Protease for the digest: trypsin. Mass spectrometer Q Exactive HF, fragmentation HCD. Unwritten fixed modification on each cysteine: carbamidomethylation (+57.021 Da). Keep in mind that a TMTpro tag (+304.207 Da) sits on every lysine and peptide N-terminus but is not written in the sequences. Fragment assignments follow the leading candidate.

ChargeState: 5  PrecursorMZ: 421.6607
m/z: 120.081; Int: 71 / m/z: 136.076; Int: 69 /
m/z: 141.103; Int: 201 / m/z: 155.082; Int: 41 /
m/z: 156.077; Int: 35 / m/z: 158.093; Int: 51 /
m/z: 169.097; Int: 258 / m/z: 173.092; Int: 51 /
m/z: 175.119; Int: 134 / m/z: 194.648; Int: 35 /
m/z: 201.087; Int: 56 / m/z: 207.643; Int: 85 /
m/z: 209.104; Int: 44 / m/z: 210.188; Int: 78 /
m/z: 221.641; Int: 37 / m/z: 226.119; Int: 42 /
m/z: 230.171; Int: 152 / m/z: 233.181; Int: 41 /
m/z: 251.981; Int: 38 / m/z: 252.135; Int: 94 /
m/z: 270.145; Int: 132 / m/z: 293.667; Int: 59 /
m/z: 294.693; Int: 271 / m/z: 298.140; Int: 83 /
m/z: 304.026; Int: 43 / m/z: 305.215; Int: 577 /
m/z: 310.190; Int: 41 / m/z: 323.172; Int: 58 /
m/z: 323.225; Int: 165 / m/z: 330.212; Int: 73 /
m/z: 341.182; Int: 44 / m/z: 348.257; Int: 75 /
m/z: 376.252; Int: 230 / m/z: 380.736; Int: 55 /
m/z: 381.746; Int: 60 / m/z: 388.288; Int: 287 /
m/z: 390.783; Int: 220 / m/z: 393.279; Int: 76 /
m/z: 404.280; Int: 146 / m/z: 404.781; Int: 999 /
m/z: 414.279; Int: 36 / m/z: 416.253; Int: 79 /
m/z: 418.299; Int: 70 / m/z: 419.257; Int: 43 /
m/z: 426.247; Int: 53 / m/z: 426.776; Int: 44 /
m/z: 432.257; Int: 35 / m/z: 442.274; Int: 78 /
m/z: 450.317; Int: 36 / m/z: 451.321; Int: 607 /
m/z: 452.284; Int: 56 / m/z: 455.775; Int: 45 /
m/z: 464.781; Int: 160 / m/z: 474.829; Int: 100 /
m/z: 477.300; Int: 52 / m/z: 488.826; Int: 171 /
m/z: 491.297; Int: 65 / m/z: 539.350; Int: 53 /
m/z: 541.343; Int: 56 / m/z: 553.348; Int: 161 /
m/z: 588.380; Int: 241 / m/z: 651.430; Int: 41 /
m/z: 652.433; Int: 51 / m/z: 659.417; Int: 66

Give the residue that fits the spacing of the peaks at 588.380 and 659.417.
Observed difference: 71.037. Matching residue: alanine (A). Residue mass: 71.037.

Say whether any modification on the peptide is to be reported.
No.

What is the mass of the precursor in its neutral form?
The value is 2103.267 Da, the product of (m/z − 1.00728) and 5.

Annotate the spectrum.
141.103: PA-CO internal, 155.082: AT-H2O internal, 169.097: PA internal, 173.092: AT internal, 201.087: AE internal, 209.104: AH internal, 252.135: PAT-H2O internal, 270.145: PAT internal, 294.693: y2 2+, 298.140: PAE internal, 305.215: intact tag, 310.190: y6 3+, 330.212: y3 2+, 341.182: APAT internal, 348.257: a1, 376.252: b1, 380.736: y4 2+, 404.781: b2 2+, 416.253: y5 2+, 451.321: y1, 455.775: y6-H2O 2+, 464.781: y6 2+, 488.826: b4 2+, 491.297: y7-H2O 2+, 553.348: b5 2+, 588.380: y2, 659.417: y3

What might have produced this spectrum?
AKPAEAPATAHK (99%)